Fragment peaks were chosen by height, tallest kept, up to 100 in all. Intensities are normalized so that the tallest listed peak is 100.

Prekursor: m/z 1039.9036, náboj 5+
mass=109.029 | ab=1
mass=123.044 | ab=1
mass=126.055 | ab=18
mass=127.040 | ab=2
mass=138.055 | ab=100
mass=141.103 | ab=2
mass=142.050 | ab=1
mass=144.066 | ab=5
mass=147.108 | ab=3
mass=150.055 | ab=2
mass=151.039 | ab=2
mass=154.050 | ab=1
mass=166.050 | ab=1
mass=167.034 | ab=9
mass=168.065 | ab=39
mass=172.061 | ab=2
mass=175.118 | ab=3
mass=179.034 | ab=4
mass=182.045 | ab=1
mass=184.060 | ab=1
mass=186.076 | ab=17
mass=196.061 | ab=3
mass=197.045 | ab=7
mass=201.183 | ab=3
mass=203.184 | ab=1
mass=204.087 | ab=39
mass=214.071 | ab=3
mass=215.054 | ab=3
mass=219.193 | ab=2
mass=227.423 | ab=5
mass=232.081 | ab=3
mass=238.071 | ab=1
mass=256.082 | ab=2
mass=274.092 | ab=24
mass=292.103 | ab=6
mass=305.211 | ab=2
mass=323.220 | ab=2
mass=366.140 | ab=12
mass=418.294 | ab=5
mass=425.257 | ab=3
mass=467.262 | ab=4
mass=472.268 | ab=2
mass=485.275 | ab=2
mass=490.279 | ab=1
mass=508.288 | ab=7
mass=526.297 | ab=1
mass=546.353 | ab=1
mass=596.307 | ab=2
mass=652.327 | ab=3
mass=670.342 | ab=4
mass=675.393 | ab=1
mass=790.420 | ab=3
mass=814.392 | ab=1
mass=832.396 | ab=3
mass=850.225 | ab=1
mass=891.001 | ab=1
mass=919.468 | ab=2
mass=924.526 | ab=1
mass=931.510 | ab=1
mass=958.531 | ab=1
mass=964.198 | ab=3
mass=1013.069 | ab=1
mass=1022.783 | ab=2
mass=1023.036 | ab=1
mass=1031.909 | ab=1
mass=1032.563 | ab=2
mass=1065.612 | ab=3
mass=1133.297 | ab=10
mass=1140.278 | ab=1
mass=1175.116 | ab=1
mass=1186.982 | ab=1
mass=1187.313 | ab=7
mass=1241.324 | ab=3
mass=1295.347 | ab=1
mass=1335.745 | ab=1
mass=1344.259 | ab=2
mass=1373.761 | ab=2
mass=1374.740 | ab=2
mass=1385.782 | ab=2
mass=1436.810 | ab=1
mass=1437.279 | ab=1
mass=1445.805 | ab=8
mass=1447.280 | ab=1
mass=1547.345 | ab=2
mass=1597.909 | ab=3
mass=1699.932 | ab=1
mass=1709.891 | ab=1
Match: [iTRAQ8plex]-IQEDEILLDK[iTRAQ8plex]NITEHIR plus an N-glycan near 2508 Da; its composition is open (0.90)
Fragment assignments: y1 +R (175.12); y3 +HI (425.26); b1 +[iTRAQ8plex]-I (418.29); b2 +Q (546.35); b3 +E (675.39); b4 +D (790.42); b5 +E (919.47); b6 +I (1032.56); b9 +LLD (1373.76); HexNAc fragment oxonium (138.06); HexNAc fragment oxonium (144.07); HexNAc-2H2O oxonium (168.07); HexNAc-H2O oxonium (186.08); HexNAc oxonium (204.09); HexHexNAc oxonium (366.14); Y1 3+ (964.20); Y2 3+ (1031.91); Y0 2+ (1344.26); Y1 2+ (1445.81); Y2 2+ (1547.35); cleaved tag (305.21)

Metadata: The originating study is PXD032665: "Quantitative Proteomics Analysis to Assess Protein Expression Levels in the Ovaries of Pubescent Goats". Organism of origin: Capra hircus. Experimental condition: strain: Anhui white goat; material: ovary; itraq mix: prepubertal and pubertal ovaries. Proteolysis was carried out with trypsin. Instrument: Q Exactive HF.